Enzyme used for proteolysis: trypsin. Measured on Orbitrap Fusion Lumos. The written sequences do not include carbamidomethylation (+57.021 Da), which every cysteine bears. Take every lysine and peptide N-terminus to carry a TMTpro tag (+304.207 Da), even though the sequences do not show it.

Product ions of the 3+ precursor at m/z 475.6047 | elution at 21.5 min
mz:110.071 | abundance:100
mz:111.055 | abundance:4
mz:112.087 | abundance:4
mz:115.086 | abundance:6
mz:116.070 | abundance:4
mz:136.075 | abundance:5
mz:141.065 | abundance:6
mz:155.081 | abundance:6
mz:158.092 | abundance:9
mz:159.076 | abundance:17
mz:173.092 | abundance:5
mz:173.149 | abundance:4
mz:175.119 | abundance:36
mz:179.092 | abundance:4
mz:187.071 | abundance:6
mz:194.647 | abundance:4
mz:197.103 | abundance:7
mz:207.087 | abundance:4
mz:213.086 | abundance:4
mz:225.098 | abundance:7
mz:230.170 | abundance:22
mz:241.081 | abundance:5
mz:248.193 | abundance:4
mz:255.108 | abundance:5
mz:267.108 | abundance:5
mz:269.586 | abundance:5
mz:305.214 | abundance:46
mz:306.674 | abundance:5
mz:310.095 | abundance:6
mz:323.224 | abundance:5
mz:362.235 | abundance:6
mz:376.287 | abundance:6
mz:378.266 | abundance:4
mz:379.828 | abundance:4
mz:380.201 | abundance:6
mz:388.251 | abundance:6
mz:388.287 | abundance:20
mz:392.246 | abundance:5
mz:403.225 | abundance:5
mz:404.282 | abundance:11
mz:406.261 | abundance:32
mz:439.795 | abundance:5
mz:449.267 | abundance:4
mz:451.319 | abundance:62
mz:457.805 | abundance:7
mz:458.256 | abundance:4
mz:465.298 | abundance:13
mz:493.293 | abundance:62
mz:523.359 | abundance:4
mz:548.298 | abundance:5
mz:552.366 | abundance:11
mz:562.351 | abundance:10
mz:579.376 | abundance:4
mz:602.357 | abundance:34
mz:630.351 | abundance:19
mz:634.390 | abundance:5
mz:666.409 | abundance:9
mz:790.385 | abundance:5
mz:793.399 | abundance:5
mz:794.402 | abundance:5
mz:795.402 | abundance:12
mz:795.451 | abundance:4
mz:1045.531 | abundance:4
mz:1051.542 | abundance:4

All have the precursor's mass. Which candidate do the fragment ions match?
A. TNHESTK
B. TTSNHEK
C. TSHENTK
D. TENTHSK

Select C (TSHENTK). Count of matched b and y ions: 3 for A, 2 for B, 8 for C and 2 for D.

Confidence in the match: 98%
Explained peaks: 451.319 -> y1, 552.366 -> y2, 666.409 -> y3, 795.451 -> y4, 406.261 -> b1, 493.293 -> b2, 630.351 -> b3, 380.201 -> b4^2, 306.674 -> b3-18^2, 378.266 -> a1, 465.298 -> a2, 602.357 -> a3, 197.103 -> int SH-28, 207.087 -> int SH-18, 225.098 -> int SH, 267.108 -> int HE, 110.071 -> imm H, 305.214 -> intact tag